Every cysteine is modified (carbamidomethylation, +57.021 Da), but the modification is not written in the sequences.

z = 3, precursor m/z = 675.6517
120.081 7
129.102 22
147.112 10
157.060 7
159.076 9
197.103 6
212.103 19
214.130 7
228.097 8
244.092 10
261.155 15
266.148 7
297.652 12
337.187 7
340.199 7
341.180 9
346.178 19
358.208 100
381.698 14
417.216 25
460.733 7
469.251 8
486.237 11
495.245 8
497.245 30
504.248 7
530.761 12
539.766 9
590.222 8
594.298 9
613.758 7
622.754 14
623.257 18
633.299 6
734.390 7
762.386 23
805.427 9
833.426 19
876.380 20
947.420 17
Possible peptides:
  GRPGEPPAASSAAGDAGW[Dioxidation]PNK (very likely)
Mods: dioxidation on W18; Calculated mass: 2023.9348 Da; Error: -0.7 ppm; Matched intensity: 86%; Bonds covered: 14 of 20; From protein: Extracellular serine/threonine protein kinase FAM20C (FAM20C, Q8IXL6); Position in protein: 65-85; Protein's organism: Homo sapiens; Neutral mass: 2023.933 Da; Order taken from the database: G1-R2, P3-E5, G14-A16, G17-W18
Matched peaks: 358.208: y3, 497.245: b5, 417.216: b9++, 762.386: b8, 129.102: y1-H2O, 876.380: y8, 346.178: b7++, 833.426: b9, 212.103: PN internal, 947.420: y9, 261.155: y2, 381.698: b8++, 297.652: b6++, 530.761: b12-H2O++, 147.112: y1, 244.092: AGD internal, 594.298: b6, 159.076: AS internal, 341.180: y3-NH3, 539.766: b12++, 805.427: a9, 469.251: a5, 495.245: b11-H2O++, 504.248: b11++, 734.390: a8, 460.733: b10++, 337.187: PPAA internal, 214.130: b2, 340.199: y3-H2O, 266.148: PPA internal, 197.103: b2-NH3, 633.299: y5

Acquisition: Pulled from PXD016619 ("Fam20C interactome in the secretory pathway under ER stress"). This one is from Homo sapiens. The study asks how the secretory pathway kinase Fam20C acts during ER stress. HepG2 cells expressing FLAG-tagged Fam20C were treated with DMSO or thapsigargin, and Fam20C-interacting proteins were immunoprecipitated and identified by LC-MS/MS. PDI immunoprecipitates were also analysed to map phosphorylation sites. Sample details: strain: HepG2; material: cells; genotype: FLAG-tagged Fam20C overexpression; extract: anti-FLAG immunoprecipitation, in-gel digest. Cleavage enzyme: trypsin. Acquisition: HCD on Q Exactive.